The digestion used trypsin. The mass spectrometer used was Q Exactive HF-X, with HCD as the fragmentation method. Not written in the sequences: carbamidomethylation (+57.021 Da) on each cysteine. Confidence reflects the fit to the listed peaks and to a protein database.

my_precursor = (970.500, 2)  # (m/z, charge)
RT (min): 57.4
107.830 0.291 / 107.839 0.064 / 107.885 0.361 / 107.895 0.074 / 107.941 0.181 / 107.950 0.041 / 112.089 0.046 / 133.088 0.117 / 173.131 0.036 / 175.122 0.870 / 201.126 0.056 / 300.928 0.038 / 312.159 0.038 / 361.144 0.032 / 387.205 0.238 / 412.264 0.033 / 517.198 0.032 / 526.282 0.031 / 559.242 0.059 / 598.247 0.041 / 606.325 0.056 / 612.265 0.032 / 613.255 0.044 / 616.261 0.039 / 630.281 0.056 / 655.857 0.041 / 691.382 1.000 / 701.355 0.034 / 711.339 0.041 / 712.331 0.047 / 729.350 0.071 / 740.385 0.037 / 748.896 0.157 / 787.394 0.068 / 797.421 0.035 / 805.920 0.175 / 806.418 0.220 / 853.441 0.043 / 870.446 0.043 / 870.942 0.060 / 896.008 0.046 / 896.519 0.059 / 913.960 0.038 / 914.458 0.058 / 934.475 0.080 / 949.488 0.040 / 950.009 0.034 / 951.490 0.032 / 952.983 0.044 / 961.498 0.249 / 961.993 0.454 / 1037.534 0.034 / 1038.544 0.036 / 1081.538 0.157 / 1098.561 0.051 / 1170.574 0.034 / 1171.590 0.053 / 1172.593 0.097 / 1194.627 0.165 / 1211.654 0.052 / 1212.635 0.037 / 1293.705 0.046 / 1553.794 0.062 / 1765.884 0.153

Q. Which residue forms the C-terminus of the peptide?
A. R, that is, arginine.

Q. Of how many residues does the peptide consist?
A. 16 residues in total.

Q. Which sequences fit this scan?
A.
- LSENDAVIFFNFRPDR (99%)

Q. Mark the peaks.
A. 112.089 = imm. R-17 | 173.131 = a2 | 175.122 = y1 | 201.126 = b2 | 312.159 = b3-18 | 387.205 = y3 | 526.282 = y4-17 | 559.242 = b5 | 606.325 = y9^2 | 612.265 = b6-18 | 613.255 = b6-17 | 630.281 = b6 | 655.857 = y10^2 | 691.382 = y11^2 | 701.355 = a7 | 711.339 = b7-18 | 712.331 = b7-17 | 729.350 = b7 | 740.385 = y12-17^2 | 748.896 = y12^2 | 787.394 = y6-17 | 805.920 = y13^2 | 806.418 = y13^2 isotope | 870.446 = y14^2 | 870.942 = y14^2 isotope | 913.960 = y15^2 | 914.458 = y15^2 isotope | 934.475 = y7-17 | 951.490 = y7 | 961.498 = parent-18^2 | 961.993 = parent-17^2 | 1081.538 = y8-17 | 1098.561 = y8 | 1194.627 = y9-17 | 1211.654 = y9 | 1293.705 = y10-17 | 1553.794 = b13 | 1765.884 = b15

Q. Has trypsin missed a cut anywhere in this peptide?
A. No missed cleavages.

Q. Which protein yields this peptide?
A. 2,3-bisphosphoglycerate-independent phosphoglycerate mutase (pgm, A0A2X0R8V4, Brochothrix thermosphacta), residues 248 to 263 (shared; other genes: 1).

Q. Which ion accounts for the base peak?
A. m/z 691.382 is assigned as y11^2, that is, the last 11 residues (AVIFFNFRPDR), charge 2+.